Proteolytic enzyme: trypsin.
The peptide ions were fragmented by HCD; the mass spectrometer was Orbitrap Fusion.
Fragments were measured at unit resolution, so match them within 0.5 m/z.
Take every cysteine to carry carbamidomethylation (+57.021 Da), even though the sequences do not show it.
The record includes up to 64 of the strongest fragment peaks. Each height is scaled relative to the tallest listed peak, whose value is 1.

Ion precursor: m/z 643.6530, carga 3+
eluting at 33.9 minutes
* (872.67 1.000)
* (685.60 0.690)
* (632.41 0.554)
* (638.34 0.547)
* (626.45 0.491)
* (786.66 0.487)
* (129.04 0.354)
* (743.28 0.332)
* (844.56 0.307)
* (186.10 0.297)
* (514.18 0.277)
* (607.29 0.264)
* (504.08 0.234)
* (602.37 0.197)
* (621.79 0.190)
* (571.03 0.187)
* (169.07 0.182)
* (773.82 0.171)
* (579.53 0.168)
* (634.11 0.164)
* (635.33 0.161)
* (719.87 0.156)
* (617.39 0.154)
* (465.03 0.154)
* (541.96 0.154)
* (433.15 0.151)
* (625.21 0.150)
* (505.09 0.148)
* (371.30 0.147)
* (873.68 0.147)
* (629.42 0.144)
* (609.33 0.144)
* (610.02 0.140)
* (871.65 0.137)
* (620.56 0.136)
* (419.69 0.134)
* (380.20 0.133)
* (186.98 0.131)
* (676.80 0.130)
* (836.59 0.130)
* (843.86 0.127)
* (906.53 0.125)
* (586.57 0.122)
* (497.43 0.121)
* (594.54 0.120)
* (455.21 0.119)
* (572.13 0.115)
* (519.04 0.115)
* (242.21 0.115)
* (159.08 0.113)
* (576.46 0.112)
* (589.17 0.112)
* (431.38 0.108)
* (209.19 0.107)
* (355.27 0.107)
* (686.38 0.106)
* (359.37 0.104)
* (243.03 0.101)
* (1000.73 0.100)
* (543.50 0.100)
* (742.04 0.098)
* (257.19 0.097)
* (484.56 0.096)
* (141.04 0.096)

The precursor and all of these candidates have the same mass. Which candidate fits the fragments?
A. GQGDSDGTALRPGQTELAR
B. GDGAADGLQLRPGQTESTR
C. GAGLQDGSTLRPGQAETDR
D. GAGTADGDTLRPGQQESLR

The answer is A.

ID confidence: 99%
Marked peaks:
y17 2+ 872.67
y13 2+ 685.60
y15 2+ 786.66
y14 2+ 743.28
b2 186.10
y9 2+ 514.18
y10 2+ 571.03
b2-NH3 169.07
b7 617.39
y8 871.65
y16 2+ 843.86
y5 or a7 589.17
y3 or y6 2+ 359.37